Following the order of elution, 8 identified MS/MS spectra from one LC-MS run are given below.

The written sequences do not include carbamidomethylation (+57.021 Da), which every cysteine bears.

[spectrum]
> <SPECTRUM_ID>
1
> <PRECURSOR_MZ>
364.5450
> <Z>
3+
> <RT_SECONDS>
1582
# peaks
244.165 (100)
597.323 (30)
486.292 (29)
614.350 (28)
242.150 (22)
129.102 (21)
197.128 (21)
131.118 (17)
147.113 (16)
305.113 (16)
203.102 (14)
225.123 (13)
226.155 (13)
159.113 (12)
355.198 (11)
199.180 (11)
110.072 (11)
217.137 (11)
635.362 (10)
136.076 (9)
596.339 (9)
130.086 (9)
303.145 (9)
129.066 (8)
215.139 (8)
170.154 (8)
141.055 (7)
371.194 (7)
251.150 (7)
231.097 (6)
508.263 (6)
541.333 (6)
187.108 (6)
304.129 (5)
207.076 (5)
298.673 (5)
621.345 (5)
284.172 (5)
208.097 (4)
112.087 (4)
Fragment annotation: y_1-H2O = 129.102, y_1 = 147.113, a_2 = 203.102, imm H = 110.072, y_5 = 635.362, y_1-NH3 = 130.086, b_2 = 231.097, y_2 = 284.172
Proposed peptides:
* TELITHLHK (prob. 90%)
Elemental formula: C49H82N14O14
Monoisotopic mass: 1090.6135 Da
Mass error: -0.3 ppm
Backbone bonds with an ion: 4 of 8
Organism: Phaffia rhodozyma
Neutral mass: 1090.613 Da

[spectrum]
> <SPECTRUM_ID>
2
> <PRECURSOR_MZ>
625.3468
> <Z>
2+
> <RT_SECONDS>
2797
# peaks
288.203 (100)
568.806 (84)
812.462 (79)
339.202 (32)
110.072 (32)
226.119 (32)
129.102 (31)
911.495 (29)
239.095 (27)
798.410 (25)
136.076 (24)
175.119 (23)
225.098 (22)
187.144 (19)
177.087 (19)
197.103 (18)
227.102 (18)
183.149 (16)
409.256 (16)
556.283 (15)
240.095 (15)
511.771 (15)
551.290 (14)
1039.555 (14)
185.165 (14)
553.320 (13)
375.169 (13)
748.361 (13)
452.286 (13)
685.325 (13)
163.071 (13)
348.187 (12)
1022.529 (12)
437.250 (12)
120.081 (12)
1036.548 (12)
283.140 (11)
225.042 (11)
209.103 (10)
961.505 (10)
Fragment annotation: y_10²⁺ = 568.806, b_3 = 339.202, imm H = 110.072, y_1-H2O = 129.102, y_8 = 911.495, y_7 = 798.410, a_2 = 183.149, y_5 = 556.283, y_9-NH3²⁺ = 511.771, y_9 = 1039.555, b_4 = 452.286, y_6 = 685.325, y_3 = 348.187, y_9-NH3 = 1022.529
Proposed peptides:
* LPQLLEHASNK (prob. 99%)
Elemental formula: C55H92N16O17
Monoisotopic mass: 1248.6826 Da
Mass error: -2.9 ppm
Backbone bonds with an ion: 7 of 10
Organism: Phaffia rhodozyma
Neutral mass: 1248.679 Da

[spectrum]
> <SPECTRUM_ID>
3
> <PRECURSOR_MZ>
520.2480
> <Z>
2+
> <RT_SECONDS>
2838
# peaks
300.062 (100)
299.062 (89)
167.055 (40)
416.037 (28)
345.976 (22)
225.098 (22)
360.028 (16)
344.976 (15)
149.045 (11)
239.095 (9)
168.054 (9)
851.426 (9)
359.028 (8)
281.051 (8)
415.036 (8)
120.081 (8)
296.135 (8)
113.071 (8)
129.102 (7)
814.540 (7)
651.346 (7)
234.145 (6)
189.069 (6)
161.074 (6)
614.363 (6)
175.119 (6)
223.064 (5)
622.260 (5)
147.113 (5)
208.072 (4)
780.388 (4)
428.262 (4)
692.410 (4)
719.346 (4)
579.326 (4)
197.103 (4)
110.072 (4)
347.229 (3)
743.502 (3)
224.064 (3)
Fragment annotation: y_7 = 851.426, imm F = 120.081, y_5 = 651.346, b_2 = 189.069, a_2 = 161.074, y_1 = 175.119, y_6 = 780.388
Proposed peptides:
* GMAETEFVR (prob. 90%)
Elemental formula: C44H70N12O15S
Monoisotopic mass: 1038.4804 Da
Mass error: +1.0 ppm
Backbone bonds with an ion: 4 of 8
Organism: Phaffia rhodozyma
Neutral mass: 1038.481 Da
Further peaks fit a co-eluting peptide: SHAVALLLSK, charge 2, m/z 519.82; its peaks: y_1 = 147.113, b_2 = 225.098, y_2 = 234.145, b_3 = 296.135, y_3 = 347.229, b_6 = 579.326, b_7 = 692.410, y_7 = 743.502, y_8 = 814.540

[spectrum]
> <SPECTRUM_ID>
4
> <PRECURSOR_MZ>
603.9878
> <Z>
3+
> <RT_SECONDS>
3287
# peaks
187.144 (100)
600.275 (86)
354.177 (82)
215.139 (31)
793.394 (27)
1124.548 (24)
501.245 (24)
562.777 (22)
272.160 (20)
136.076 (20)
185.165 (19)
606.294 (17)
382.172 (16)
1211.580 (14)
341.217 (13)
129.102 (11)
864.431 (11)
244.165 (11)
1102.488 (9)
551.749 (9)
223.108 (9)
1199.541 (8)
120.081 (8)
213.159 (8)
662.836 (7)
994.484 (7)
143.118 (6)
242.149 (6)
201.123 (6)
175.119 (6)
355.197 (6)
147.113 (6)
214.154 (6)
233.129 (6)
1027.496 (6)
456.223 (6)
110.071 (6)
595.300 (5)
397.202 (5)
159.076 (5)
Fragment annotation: a_2 = 187.144, b_2 = 215.139, y_7 = 793.394, y_10 = 1124.548, y_10²⁺ = 562.777, int. LTG = 272.160, imm Y = 136.076, y_11²⁺ = 606.294, y_11 = 1211.580, y_1-H2O = 129.102, y_8 = 864.431, y_12²⁺ = 662.836, int. IS = 201.123, b_4-H2O = 355.197, y_1 = 147.113, y_9 = 1027.496, imm H = 110.071, y_5 = 595.300, y_7²⁺ = 397.202, int. TG = 159.076
Proposed peptides:
* TLTGIISPYAPTHHSSK (prob. 99%)
Elemental formula: C81H128N22O25
Monoisotopic mass: 1808.9421 Da
Mass error: -0.3 ppm
Backbone bonds with an ion: 9 of 16
Organism: Phaffia rhodozyma
Neutral mass: 1808.942 Da

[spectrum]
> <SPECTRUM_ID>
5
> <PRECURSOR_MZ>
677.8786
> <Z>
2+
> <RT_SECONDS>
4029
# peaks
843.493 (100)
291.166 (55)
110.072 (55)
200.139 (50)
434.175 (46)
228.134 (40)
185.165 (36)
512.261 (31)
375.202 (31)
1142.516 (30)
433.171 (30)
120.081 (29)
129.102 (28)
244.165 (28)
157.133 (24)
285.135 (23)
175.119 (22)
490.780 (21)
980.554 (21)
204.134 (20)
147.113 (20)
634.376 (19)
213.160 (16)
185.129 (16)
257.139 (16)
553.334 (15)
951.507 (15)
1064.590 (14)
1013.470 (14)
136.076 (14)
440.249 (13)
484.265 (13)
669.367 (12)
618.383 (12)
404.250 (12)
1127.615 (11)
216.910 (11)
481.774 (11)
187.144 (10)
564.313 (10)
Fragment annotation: y_8 = 843.493, y_3 = 291.166, imm H = 110.072, a_2 = 200.139, b_2 = 228.134, b_4 = 512.261, b_3 = 375.202, imm F = 120.081, y_1-H2O = 129.102, int. FH = 285.135, y_9²⁺ = 490.780, y_9 = 980.554, y_2 = 204.134, y_1 = 147.113, int. FH-CO = 257.139, int. PQTLI = 553.334, b_8 = 951.507, b_9 = 1064.590, int. PQTL = 440.249, a_4 = 484.265, parent-NH3²⁺ = 669.367, y_6 = 618.383, y_4 = 404.250, y_10 = 1127.615, y_9-H2O²⁺ = 481.774, y_10²⁺ = 564.313
Proposed peptides:
* NLFHPQTLISGK (prob. 99%)
Elemental formula: C62H99N17O17
Monoisotopic mass: 1353.7405 Da
Mass error: +1.6 ppm
Backbone bonds with an ion: 8 of 11
Organism: Phaffia rhodozyma
Neutral mass: 1353.743 Da

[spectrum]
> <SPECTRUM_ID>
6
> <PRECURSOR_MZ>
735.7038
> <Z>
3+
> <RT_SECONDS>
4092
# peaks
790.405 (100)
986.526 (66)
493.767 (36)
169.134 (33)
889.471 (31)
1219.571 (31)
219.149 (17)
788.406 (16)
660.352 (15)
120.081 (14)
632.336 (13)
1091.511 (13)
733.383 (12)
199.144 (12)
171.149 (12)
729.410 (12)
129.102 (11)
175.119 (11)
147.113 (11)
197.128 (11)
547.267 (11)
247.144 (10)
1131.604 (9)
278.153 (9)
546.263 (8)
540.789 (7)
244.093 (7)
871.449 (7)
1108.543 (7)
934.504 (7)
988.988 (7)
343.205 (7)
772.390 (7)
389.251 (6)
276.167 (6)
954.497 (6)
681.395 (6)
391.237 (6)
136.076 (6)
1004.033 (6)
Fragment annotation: y_7 = 790.405, y_9 = 986.526, y_9²⁺ = 493.767, int. PV-CO = 169.134, b_10 = 1219.571, a_2 = 219.149, b_6 = 788.406, b_5 = 660.352, imm F = 120.081, y_5 = 632.336, b_9 = 1091.511, y_6 = 733.383, y_1 = 175.119, int. PV = 197.128, b_4 = 547.267, b_2 = 247.144, b_9²⁺ = 546.263, int. DQ = 244.093, b_7-H2O = 871.449, y_7-H2O = 772.390, y_3 = 389.251, y_2 = 276.167, imm Y = 136.076
Proposed peptides:
* VFYHLQTSDQPVGTNELTR (prob. 99%)
Elemental formula: C97H149N27O32
Monoisotopic mass: 2204.0862 Da
Mass error: +1.5 ppm
Backbone bonds with an ion: 12 of 18
Organism: Phaffia rhodozyma
Neutral mass: 2204.090 Da

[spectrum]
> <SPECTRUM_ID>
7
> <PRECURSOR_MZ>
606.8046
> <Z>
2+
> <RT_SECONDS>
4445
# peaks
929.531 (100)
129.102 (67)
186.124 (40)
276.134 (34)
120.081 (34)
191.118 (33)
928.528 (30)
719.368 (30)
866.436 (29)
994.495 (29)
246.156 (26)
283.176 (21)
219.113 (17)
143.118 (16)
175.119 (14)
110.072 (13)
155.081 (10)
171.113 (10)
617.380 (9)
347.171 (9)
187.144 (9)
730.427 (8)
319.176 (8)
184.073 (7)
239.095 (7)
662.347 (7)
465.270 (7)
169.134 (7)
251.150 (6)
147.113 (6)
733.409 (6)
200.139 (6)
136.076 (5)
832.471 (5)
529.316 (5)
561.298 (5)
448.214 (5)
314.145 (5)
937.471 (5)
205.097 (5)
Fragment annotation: b_3 = 276.134, imm F = 120.081, a_2 = 191.118, y_7 = 719.368, y_8 = 866.436, y_10 = 994.495, y_2 = 246.156, b_2 = 219.113, y_1 = 175.119, b_4 = 347.171, a_4 = 319.176, y_6 = 662.347, y_5 = 561.298, y_4 = 448.214, y_9 = 937.471
Proposed peptides:
* AFGAFGTLSDAR (prob. 99%)
Elemental formula: C54H81N15O17
Monoisotopic mass: 1211.5935 Da
Mass error: +1.0 ppm
Backbone bonds with an ion: 9 of 11
Organism: Phaffia rhodozyma
Neutral mass: 1211.595 Da

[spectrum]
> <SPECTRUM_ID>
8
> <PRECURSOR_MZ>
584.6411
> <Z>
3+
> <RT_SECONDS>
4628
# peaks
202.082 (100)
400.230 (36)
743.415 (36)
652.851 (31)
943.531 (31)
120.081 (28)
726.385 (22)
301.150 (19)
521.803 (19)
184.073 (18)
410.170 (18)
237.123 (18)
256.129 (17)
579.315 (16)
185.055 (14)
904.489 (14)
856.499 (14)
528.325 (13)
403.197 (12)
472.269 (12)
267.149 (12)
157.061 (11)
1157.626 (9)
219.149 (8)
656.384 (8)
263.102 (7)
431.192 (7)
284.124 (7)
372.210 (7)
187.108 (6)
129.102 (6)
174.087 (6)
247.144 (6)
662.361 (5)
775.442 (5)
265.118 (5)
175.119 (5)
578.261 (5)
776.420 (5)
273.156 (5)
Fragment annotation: b_2 = 202.082, y_4 = 400.230, y_7 = 743.415, y_12²⁺ = 652.851, y_9 = 943.531, imm F = 120.081, y_13²⁺ = 726.385, b_3 = 301.150, y_10²⁺ = 521.803, b_2-H2O = 184.073, int. FFD = 410.170, y_11²⁺ = 579.315, b_2-NH3 = 185.055, y_8 = 856.499, y_5 = 528.325, y_9²⁺ = 472.269, y_11 = 1157.626, int. VF-CO = 219.149, y_6 = 656.384, int. FD = 263.102, b_4-NH3 = 431.192, b_3-NH3 = 284.124, y_7²⁺ = 372.210, int. VS = 187.108, a_2 = 174.087, int. VF = 247.144, y_1 = 175.119, b_5-NH3 = 578.261, a_3 = 273.156
Proposed peptides:
* SNVFFDVSISQKPAGR (prob. 99%)
Elemental formula: C78H122N22O24
Monoisotopic mass: 1750.9002 Da
Mass error: +0.7 ppm
Backbone bonds with an ion: 12 of 15
Organism: Phaffia rhodozyma
Neutral mass: 1750.901 Da

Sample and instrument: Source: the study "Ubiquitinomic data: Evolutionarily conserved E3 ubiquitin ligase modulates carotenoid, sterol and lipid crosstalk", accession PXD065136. Species: Phaffia rhodozyma. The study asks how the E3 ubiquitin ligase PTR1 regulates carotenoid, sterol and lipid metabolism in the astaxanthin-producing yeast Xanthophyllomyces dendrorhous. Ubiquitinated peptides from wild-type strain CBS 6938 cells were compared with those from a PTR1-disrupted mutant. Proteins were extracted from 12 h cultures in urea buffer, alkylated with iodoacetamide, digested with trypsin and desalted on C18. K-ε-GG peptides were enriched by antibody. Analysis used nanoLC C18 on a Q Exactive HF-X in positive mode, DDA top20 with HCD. Peptides were produced with trypsin as the protease. The measurements used Q Exactive HF-X as the mass spectrometer and HCD for fragmentation.